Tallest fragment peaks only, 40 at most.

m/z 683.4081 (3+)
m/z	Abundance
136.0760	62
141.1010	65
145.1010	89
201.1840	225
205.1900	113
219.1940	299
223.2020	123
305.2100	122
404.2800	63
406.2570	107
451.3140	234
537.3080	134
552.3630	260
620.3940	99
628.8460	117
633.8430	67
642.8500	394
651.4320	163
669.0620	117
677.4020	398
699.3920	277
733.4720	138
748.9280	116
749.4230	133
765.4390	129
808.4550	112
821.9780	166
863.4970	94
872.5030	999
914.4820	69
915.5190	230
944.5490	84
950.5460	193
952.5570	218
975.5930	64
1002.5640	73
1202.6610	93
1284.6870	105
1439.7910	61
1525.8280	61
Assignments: 451.3140 -> y1+ +K(itraq8), 552.3630 -> y2+ +T, 651.4320 -> y3+ +V, 1002.5640 -> y6+ +SE(na)L, 537.3080 -> y7++ +A, 1202.6610 -> y8+ +E, 765.4390 -> y11++ +TLL, 821.9780 -> y12++ +L, 406.2570 -> b1+ +(itraq8)-T, 620.3940 -> b3+ +LT, 733.4720 -> b4+ +L, 975.5930 -> b6+ +LE, 1284.6870 -> b9+ +ASE(na), 677.4020 -> parent-H2O+++, 305.2100 -> cleaved tag
Call: (itraq8)-TLTLLEASELVTK(itraq8) with a sodium ion in place of a proton (+21.982 Da) (unlocalised) (90%)
Organism: Phaeodactylum tricornutum
Neutral mass: 2047.202 Da

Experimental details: Material from Phaeodactylum tricornutum was analysed. Digestion enzyme: trypsin. Mass spectrometer: LTQ Orbitrap Velos.